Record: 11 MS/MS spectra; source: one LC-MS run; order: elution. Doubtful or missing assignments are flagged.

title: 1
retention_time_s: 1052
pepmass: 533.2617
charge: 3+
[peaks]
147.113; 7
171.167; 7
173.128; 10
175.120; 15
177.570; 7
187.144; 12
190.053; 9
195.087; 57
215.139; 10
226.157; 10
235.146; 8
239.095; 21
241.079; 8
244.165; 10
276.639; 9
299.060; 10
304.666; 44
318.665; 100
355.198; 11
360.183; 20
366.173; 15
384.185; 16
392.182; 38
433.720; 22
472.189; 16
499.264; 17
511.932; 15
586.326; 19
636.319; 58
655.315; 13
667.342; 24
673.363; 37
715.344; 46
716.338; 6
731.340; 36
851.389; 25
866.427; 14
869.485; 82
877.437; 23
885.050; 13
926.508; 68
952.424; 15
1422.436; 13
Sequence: VRDAGHMVPM[+15.9949]DQPK via the M+1 peak, 0.90
Formula: C66H109N21O21S2
Bond coverage: 6 of 13
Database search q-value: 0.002
Labelled peaks:
147.113: y1
226.157: y2-H2O
244.165: y2
318.665: b6^2+
355.198: y3-NH3
366.173: y6^2+
384.185: b7^2+
433.720: b8^2+
499.264: b5
636.319: b6
667.342: y6-CH4SO
731.340: y6
866.427: b8

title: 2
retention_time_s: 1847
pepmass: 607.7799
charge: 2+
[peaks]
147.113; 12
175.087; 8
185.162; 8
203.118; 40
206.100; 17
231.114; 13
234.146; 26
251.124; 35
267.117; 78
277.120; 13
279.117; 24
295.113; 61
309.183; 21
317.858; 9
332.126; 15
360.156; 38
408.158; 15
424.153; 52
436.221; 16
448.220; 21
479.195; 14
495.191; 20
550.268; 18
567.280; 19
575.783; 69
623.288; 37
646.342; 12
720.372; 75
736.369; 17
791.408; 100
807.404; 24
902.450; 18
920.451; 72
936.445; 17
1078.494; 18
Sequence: M[+15.9949]FEAIGNAMSK, 0.98
Formula: C51H83N13O17S2
Bond coverage: 7 of 10
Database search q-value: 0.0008
Protein match: Probable alpha,alpha-trehalose-phosphate synthase [UDP-forming] 7 (TPS7, Q9LMI0)
Labelled peaks:
147.113: y1
231.114: b2-CH4SO
234.146: y2
267.117: a2
277.120: int(FE)
295.113: b2
360.156: b3-CH4SO
424.153: b3
436.221: y4
495.191: b4
550.268: y5
575.783: precursor-CH4SO^2+
720.372: y7
791.408: y8
902.450: y9-H2O
920.451: y9

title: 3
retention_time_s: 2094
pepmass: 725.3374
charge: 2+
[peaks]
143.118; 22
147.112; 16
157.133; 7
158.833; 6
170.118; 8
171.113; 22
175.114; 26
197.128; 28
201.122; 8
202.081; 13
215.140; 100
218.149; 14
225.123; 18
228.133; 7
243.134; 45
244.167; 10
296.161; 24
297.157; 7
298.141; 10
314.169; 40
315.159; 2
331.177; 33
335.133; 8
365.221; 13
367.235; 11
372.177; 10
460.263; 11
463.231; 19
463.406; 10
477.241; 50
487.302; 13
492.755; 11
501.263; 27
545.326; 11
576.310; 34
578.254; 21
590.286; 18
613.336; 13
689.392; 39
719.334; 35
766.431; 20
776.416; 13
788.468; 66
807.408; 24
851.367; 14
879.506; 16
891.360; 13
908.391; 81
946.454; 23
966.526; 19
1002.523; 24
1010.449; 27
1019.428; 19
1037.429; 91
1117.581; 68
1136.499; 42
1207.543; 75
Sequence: EIAVEGSWDNW[+15.9949]K, 0.75
Labelled peaks:
143.118: int(AV-CO)
147.112: y1
171.113: int(AV)
215.140: a2
225.123: b2-H2O
243.134: b2
296.161: b3-H2O
314.169: b3
331.177: y2-H2O
463.231: y3
578.254: y4
851.367: y6
891.360: y7-NH3
908.391: y7
1019.428: y8-H2O
1037.429: y8
1136.499: y9
1207.543: y10

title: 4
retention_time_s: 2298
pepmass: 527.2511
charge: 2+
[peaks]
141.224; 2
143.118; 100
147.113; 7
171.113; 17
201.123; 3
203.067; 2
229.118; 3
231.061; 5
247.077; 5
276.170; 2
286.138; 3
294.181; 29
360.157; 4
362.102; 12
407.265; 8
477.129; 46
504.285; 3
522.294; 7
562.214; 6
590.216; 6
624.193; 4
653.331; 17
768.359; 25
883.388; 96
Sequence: GIDDMDIFK, 0.99
Formula: C46H72N10O16S
Bond coverage: 7 of 8
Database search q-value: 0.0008
Labelled peaks:
143.118: a2
147.113: y1
171.113: b2
201.123: int(ID-CO)
203.067: int(DD-CO)
229.118: int(ID)
231.061: int(DD)
247.077: int(DM)
276.170: y2-H2O
286.138: b3
294.181: y2
360.157: int(MDI)
362.102: int(DDM)
407.265: y3
477.129: int(DDMD)
504.285: y4-H2O
522.294: y4
653.331: y5
768.359: y6
883.388: y7

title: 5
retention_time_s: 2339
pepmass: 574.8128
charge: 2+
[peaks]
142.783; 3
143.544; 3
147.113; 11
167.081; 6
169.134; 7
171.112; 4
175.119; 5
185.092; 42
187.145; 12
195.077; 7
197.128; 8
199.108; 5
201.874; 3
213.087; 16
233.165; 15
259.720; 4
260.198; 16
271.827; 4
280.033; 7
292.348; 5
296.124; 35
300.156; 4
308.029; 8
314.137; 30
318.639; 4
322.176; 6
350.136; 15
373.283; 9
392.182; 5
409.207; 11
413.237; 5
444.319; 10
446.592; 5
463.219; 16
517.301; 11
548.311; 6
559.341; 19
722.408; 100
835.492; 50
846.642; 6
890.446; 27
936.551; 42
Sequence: DPTIYDALIK, 0.99
Formula: C53H85N11O17
Bond coverage: 9 of 9
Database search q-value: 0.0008
Labelled peaks:
147.113: y1
171.112: int(PT-CO)
185.092: a2
195.077: b2-H2O
199.108: int(PT)
213.087: b2
260.198: y2
296.124: b3-H2O
300.156: int(DAL)
314.137: b3
350.136: int(YDA)
373.283: y3
392.182: int(IYD)
409.207: b4-H2O
413.237: int(DALI)
444.319: y4
463.219: int(IYDA)
517.301: y9^2+
559.341: y5
722.408: y6
835.492: y7
936.551: y8

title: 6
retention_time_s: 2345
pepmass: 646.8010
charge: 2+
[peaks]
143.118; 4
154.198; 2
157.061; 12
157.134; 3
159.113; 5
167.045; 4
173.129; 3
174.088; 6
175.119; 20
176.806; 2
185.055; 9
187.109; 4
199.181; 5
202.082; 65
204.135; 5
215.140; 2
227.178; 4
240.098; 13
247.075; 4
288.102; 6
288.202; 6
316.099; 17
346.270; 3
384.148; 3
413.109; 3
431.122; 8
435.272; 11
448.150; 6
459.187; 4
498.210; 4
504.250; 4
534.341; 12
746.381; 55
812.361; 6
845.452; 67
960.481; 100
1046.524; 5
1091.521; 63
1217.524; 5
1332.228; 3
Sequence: SNMDVD[-18.0106]DVFLR, 0.45; alternatively SNMDVDD[-18.0106]VFLR, 0.45
Labelled peaks (first sequence):
174.088: a2
175.119: y1
185.055: b2-NH3
202.082: b2
247.075: int(MD)
288.202: y2
316.099: b3-NH3
431.122: b4-NH3
435.272: y3
448.150: b4
459.187: int(D[-18.0106]DVF)
534.341: y4
746.381: y6
845.452: y7
960.481: y8
1091.521: y9

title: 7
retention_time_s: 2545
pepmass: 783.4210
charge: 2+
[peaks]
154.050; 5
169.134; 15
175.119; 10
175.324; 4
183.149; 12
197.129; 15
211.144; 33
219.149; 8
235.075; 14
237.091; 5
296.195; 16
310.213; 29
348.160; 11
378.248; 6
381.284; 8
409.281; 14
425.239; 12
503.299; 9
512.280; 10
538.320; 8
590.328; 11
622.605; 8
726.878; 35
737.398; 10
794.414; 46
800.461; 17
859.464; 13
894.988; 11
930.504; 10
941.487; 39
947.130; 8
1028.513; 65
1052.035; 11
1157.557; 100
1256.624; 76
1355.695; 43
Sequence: LPVVESFGFSSQLR, 0.99
Formula: C72H112N18O21
Bond coverage: 11 of 13
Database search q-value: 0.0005
Protein match: Elongation factor 2 (LOS1, Q9ASR1)
Labelled peaks:
169.134: int(PV-CO)
175.119: y1
183.149: a2
197.129: int(PV)
211.144: b2
296.195: int(PVV)
310.213: b3
381.284: a4
409.281: b4
425.239: int(PVVE)
503.299: y4
538.320: b5
590.328: y5
726.878: y13^2+
737.398: y6
794.414: y7
941.487: y8
1028.513: y9
1157.557: y10
1256.624: y11
1355.695: y12

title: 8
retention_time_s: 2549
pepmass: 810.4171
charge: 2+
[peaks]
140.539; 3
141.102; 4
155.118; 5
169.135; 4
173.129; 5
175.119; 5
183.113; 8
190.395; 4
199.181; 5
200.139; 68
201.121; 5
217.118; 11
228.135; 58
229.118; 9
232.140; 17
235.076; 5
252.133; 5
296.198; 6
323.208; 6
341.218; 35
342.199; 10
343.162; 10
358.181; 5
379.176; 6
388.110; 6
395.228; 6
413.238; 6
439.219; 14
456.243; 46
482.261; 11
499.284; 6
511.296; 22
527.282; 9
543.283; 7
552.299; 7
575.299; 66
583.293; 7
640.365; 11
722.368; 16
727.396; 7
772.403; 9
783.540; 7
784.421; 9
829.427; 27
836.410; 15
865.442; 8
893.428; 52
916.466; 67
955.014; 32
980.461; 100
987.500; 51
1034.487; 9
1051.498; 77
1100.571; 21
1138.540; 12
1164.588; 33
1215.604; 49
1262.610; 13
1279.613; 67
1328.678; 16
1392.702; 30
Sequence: NLLDLASGNFPVM[+15.9949]GR, 0.99
Formula: C70H114N20O22S
Bond coverage: 12 of 14
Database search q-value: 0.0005
Protein match: Probable alpha,alpha-trehalose-phosphate synthase [UDP-forming] 7 (TPS7, Q9LMI0)
Labelled peaks:
175.119: y1
200.139: a2
228.135: b2
229.118: int(LD)
232.140: y2
323.208: b3-H2O
341.218: b3
379.176: y3
413.238: int(LDLA)
439.219: b4-NH3
456.243: b4
511.296: y5-CH4SO
552.299: b5-NH3
575.299: y5
640.365: b6
722.368: y6
727.396: b7
784.421: b8
829.427: y8-CH4SO
836.410: y7
893.428: y8
916.466: y9-CH4SO
980.461: y9
987.500: y10-CH4SO
1034.487: y10-NH3
1051.498: y10
1164.588: y11
1279.613: y12
1392.702: y13

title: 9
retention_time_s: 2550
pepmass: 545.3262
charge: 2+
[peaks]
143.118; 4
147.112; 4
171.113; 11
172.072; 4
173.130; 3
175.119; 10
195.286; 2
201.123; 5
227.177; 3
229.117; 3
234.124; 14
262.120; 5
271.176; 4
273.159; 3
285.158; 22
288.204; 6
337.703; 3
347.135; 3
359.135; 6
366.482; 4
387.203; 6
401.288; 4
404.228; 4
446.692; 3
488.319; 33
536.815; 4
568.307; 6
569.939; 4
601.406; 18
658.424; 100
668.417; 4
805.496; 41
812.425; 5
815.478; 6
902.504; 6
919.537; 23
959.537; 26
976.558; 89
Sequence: IGNFGLSLLR, 0.99
Formula: C50H84N14O13
Bond coverage: 9 of 9
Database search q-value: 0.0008
Labelled peaks:
143.118: a2
171.113: b2
172.072: int(GN)
173.130: int(LS-CO)
175.119: y1
201.123: int(LS)
227.177: int(LL)
234.124: int(NF-CO)
262.120: int(NF)
271.176: y2-NH3
285.158: b3
288.204: y2
401.288: y3
488.319: y4
536.815: precursor-NH3^2+
601.406: y5
658.424: y6
805.496: y7
902.504: y8-NH3
919.537: y8
959.537: y9-NH3
976.558: y9

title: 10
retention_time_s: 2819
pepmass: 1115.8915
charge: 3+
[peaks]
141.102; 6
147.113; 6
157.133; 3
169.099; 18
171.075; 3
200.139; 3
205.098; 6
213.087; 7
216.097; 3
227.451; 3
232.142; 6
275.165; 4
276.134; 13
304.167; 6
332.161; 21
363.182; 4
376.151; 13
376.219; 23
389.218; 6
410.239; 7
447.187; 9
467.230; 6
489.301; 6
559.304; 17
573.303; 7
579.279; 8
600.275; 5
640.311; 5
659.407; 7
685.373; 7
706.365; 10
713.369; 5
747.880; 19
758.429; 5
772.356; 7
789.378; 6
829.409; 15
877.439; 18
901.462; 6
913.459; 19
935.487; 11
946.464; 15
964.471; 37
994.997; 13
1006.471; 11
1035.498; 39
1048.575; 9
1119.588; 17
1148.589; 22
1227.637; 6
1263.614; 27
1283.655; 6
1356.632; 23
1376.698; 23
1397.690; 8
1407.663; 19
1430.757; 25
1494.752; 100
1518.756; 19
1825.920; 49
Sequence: GFAIGNGLTDPALQYPAYPDYALEM[+15.9949]GLITQK via the M+2 peak, 0.98
Formula: C153H231N35O47S
Bond coverage: 16 of 30
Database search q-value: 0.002
Labelled peaks:
141.102: int(PA-CO)
147.113: y1
169.099: int(PA)
205.098: b2
213.087: int(DP)
276.134: b3
332.161: int(YPA)
376.151: int(YPD)
376.219: y3
389.218: b4
410.239: int(PALQ)
447.187: int(AYPD)
489.301: y4
573.303: int(PALQY)
600.275: b7-NH3
659.407: y6
713.369: b8-NH3
747.880: y13^2+
829.409: y14^2+
913.459: y16^2+
935.487: y8
946.464: b10
994.997: y17^2+
1048.575: y9
1227.637: b13
1397.690: y12
1430.757: y13-CH4SO
1494.752: y13
1518.756: b15
1825.920: y16

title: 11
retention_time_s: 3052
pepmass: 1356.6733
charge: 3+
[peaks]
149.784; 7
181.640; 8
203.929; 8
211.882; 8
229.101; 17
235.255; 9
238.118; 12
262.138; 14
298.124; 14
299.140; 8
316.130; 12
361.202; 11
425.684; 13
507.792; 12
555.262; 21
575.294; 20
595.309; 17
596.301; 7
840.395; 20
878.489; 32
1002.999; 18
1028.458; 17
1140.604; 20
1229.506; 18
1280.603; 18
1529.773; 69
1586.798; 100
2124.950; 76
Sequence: GTPMSVGNLEELIDENHAIVSSSVGPEYYVGILSFVDK via the M+2 peak, 0.45; alternatively GTPMSVGNLEELIDEN[+0.9840]HAIVSSSVGPEYYVGILSFVDK via the M+1 peak, 0.05; alternatively GTPMSVGN[+0.9840]LEELIDENHAIVSSSVGPEYYVGILSFVDK via the M+1 peak, 0.05
Labelled peaks (first sequence):
238.118: b3-H2O
262.138: y2
316.130: int(PMS)
361.202: y3
555.262: b6-H2O
595.309: y5
840.395: b9-NH3
878.489: y8
1140.604: y10
1529.773: y13
1586.798: y14

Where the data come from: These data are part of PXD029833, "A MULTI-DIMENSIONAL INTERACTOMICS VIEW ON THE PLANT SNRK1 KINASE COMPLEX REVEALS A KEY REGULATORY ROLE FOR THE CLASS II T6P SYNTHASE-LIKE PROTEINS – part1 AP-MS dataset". Organism of origin: Arabidopsis thaliana. Digestion was done with trypsin.